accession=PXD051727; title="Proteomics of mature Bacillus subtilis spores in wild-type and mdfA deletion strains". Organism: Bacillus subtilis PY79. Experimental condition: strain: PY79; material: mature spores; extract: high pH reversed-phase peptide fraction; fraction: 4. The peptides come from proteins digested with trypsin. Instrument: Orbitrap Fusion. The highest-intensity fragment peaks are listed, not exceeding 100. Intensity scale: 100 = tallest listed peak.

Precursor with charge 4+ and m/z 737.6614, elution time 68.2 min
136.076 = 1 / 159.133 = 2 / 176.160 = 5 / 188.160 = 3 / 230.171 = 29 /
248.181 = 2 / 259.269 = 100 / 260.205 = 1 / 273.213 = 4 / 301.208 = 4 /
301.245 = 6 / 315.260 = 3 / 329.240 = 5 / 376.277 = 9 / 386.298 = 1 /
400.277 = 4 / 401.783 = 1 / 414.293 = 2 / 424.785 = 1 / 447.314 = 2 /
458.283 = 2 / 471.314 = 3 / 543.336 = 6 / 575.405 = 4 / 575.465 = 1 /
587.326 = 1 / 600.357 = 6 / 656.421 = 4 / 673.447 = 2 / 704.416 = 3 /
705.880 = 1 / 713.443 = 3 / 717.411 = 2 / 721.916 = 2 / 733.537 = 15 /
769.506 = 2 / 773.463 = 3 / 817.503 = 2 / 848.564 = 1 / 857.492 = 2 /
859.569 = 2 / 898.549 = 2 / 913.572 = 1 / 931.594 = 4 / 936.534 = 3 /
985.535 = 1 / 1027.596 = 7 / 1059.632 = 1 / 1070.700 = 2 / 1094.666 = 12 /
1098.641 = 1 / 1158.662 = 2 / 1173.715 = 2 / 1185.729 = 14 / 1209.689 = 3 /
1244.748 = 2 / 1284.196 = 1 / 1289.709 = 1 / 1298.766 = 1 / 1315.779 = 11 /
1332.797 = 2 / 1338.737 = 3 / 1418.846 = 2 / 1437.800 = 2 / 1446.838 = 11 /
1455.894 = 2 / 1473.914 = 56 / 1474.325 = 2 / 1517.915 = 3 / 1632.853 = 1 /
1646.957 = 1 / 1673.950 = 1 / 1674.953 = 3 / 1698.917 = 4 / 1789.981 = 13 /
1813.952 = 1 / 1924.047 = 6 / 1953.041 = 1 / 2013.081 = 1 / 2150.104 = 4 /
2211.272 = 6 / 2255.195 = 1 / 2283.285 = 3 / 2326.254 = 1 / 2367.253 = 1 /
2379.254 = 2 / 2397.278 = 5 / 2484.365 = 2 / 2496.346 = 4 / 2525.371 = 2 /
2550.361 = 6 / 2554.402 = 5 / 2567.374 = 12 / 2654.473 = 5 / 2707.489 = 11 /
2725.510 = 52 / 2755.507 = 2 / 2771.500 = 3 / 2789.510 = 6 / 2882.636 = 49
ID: (+229.16)-VAAELK(+229.16)DFNVEDYM(+15.99)DK(+229.16)K(+229.16) - 99%
Elemental formula: C121[13C]16H219N25[15N]4O39S
Bonds covered: 16 of 16
Organism: Bacillus subtilis
Precursor neutral mass: 2946.616 Da
Peak identities: 136.076 -> immonium Y | 230.171 -> tag ion | 301.245 -> a1 | 329.240 -> b1 | 376.277 -> y1 | 400.277 -> b2 | 424.785 -> y3^2+ | 471.314 -> b3 | 600.357 -> b4 | 713.443 -> b5 | 733.537 -> y2 | 773.463 -> b10^2+ | 848.564 -> y3 | 1070.700 -> b6 | 1094.666 -> y5-64 | 1158.662 -> y5 | 1185.729 -> b7 | 1209.689 -> y6-64 | 1315.779 -> b8-17 | 1332.797 -> b8 | 1338.737 -> y7-64 | 1418.846 -> a9 | 1437.800 -> y8-64 | 1446.838 -> b9 | 1474.325 -> parent^2+ | 1646.957 -> a11 | 1674.953 -> b11 | 1698.917 -> y10-64 | 1789.981 -> b12 | 1813.952 -> y11-64 | 1953.041 -> b13 | 2484.365 -> y15-64
Likely also present: (+229.16)-ALEIIEQAK(+229.16)/2 at m/z 736.96, with 414.293 -> b2 | 447.314 -> y2 | 543.336 -> b3 | 656.421 -> b4 | 704.416 -> y4 | 769.506 -> b5 | 817.503 -> y5 | 898.549 -> b6 | 1059.632 -> y7